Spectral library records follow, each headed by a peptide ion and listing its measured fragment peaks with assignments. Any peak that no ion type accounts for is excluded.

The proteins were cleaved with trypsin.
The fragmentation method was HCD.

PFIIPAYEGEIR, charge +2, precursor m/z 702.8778
(169.096, 2) internal PA
(175.119, 4) y1
(199.180, 9) internal II-28
(217.133, 25) a2
(227.175, 6) internal II
(233.165, 1) internal FI-28
(245.128, 65) b2
(261.159, 2) internal FI
(288.203, 6) y2
(330.218, 1) a3
(332.159, 2) internal PAY
(358.212, 50) b3
(443.301, 5) a4
(467.735, 3) y8(2+)
(471.300, 3) b4
(474.267, 6) y4
(603.309, 2) y5
(647.268, 2) internal PAYEGE
(766.373, 3) y6
(837.406, 4) y7
(916.457, 1) y8-18
(934.462, 100) y8
(1047.547, 16) y9
(1160.629, 13) y10
(1307.698, 2) y11
Match confidence: 99%

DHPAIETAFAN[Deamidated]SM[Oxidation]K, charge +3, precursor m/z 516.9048
(141.101, 14) internal PA-28
(147.112, 27) y1
(169.097, 25) internal PA
(173.091, 8) internal TA
(191.118, 39) internal AF-28
(219.113, 19) internal AF
(225.099, 8) a2
(230.150, 17) y2-64
(253.093, 92) b2
(282.181, 25) internal PAI
(294.148, 26) y2
(317.182, 44) y3-64
(350.145, 9) b3
(357.660, 15) y6(2+)
(373.676, 26) b7-18(2+)
(381.178, 56) y3
(411.223, 37) internal PAIE
(421.182, 82) b4
(432.208, 70) y4-64
(478.194, 7) y4-18
(496.205, 86) y4
(503.246, 81) y5-64
(506.270, 16) a5
(534.267, 93) b5
(567.244, 100) y5
(650.314, 42) y6-64
(663.307, 73) b6
(714.310, 52) y6
(721.355, 21) y7-64
(746.346, 93) b7-18
(764.361, 35) b7
(817.385, 54) b8-18
(835.396, 38) b8
Match confidence: 99%

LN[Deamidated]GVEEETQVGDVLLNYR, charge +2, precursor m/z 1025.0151
(157.097, 3) internal GV
(175.119, 15) y1
(201.123, 3) a2
(228.135, 3) internal QV
(229.119, 15) b2
(230.113, 2) internal TQ
(259.092, 4) internal EE
(272.124, 9) internal N[Deamidated]GV
(286.140, 31) b3
(338.183, 11) y2
(357.214, 19) a4
(358.161, 4) internal VEE
(385.209, 6) b4
(401.169, 10) internal N[Deamidated]GVE
(415.182, 3) internal GVEE
(452.226, 25) y3
(514.251, 4) b5
(565.309, 25) y4
(678.396, 23) y5
(777.461, 43) y6
(892.489, 13) y7
(949.510, 100) y8
(1048.580, 52) y9
(1159.618, 12) y10-17
(1176.635, 32) y10
(1277.694, 45) y11
(1388.719, 4) y12-18
(1406.731, 30) y12
(1484.707, 4) b14
(1517.751, 5) y13-18
(1518.751, 6) y13-17
(1535.785, 29) y13
(1664.799, 27) y14
Match confidence: 98%

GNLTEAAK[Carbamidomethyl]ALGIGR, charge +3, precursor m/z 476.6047
(155.045, 26) b2-17
(158.092, 7) y1-17
(172.071, 68) b2
(175.119, 24) y1
(187.143, 6) internal LT-28
(203.102, 9) internal TE-28
(215.116, 5) y2-17
(215.139, 9) internal LT
(231.097, 21) internal TE
(232.140, 28) y2
(268.128, 6) b3-17
(285.156, 13) b3
(302.136, 13) internal TEA
(328.201, 9) y3-17
(369.177, 10) b4-17
(386.246, 10) y7(2+)
(399.236, 6) internal AAK[Carbamidomethyl]A
(402.246, 100) y4
(421.764, 11) y8(2+)
(457.283, 50) y9(2+)
(512.798, 23) y10-18(2+)
(513.303, 23) y10-18(2+) M+1
(515.331, 68) y5
(521.806, 43) y10(2+)
(572.330, 35) y11(2+)
(572.833, 38) y11(2+) M+1
(586.366, 98) y6
(771.484, 40) y7
(842.521, 29) y8
(913.554, 27) y9
Match confidence: 90%